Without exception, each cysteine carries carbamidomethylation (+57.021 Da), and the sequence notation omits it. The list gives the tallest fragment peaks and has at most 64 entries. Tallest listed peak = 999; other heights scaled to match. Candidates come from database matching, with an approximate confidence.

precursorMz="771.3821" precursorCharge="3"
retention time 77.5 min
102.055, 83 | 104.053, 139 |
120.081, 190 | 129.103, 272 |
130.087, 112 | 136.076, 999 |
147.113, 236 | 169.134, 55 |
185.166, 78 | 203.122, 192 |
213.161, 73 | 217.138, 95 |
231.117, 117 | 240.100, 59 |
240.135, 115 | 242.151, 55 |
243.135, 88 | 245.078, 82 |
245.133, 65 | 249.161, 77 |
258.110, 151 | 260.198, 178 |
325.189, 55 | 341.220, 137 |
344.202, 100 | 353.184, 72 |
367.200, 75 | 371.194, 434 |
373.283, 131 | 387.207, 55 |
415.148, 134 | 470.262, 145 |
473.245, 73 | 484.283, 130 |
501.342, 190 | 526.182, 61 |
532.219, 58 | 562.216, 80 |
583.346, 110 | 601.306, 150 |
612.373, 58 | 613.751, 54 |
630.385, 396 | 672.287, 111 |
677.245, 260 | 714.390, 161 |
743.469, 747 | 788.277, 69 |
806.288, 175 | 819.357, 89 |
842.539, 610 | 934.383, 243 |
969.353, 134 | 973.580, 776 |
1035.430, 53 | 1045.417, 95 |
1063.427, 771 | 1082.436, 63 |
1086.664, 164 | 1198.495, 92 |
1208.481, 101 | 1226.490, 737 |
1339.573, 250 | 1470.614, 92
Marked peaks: 147.113 y1 | 260.198 y2 | 373.283 y3 | 501.342 y4 | 630.385 y5 | 743.469 y6 | 842.539 y7 | 973.580 y8 | 1086.664 y9 | 672.287 b6 | 819.357 b7 | 934.383 b8 | 1063.427 b9 | 532.219 b9^2 | 1226.490 b10 | 613.751 b10^2 | 1339.573 b11 | 1470.614 b12 | 129.103 y1-H2O | 130.087 y1-NH3 | 612.373 y5-H2O | 240.135 b2-H2O | 1045.417 b9-H2O | 1208.481 b10-H2O | 1035.430 a9 | 1198.495 a10 | 185.166 int(VI-CO) | 203.122 int(MV-CO) | 213.161 int(VI) | 217.138 int(IM-CO) | 231.117 int(MV) | 240.100 int(EQ-H2O) | 242.151 int(QI) | 243.135 int(IE) | 245.078 int(DE) | 245.133 int(IM) | 258.110 int(EQ) | 344.202 int(IMV) | 353.184 int(IEQ-H2O) | 371.194 int(IEQ) | 415.148 int(PSDD) | 470.262 int(VIEQ) | 473.245 int(MVIE) | 484.283 int(IEQI) | 562.216 int(PSDDF) | 677.245 int(PSDDFD) | 102.055 E immonium | 104.053 M immonium | 120.081 F immonium | 136.076 Y immonium
Call: KEPSDDFDEYIMVIEQIIK
Confidence: 0.99
Modified residues: none; Molecular formula: C104H162N22O35S; Calculated monoisotopic mass: 2311.1294 Da; Error: -2.1 ppm; Intensity explained: 89%; Bond coverage: 13 of 18

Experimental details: The sample comes from Zalophus californianus. Conditions of this sample: material: plasma, undepleted. The proteins were cleaved with trypsin. What were the spectra measured on? Orbitrap Fusion Lumos.